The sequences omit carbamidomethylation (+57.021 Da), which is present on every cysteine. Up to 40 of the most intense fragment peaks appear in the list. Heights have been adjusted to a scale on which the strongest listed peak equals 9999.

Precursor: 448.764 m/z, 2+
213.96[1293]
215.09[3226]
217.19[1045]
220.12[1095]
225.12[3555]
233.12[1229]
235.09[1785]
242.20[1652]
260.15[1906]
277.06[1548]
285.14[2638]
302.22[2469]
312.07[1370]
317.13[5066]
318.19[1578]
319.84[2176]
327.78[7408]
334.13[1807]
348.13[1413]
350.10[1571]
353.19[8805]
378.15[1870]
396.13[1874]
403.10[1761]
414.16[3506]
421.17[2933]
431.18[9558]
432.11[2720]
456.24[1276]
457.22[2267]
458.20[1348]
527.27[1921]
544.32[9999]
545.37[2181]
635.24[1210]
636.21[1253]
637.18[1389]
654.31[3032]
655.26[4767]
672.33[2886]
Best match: [Gln->pyro-Glu]-QIQLNGLK - 70%; or [Gln->pyro-Glu]-QLQLNGLK - 30%
Precursor neutral mass: 895.513 Da
What each peak is (first sequence):
260.15: y2 +LK
317.13: y3 +G
431.18: y4 +N
544.32: y5 +L
672.33: y6 +Q
225.12: b2 +[Gln->pyro-Glu]-QI
353.19: b3 +Q
527.27: y5-NH3
432.11: y4+i
545.37: y5+i

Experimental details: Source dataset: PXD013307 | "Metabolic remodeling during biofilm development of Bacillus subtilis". The sample comes from Bacillus subtilis subsp. subtilis NCIB 3610 = ATCC 6051 = DSM 10. Proteins were proteolysed with trypsin. Frag. method: HCD. Low-resolution MS/MS; allow 0.5 m/z on fragment masses.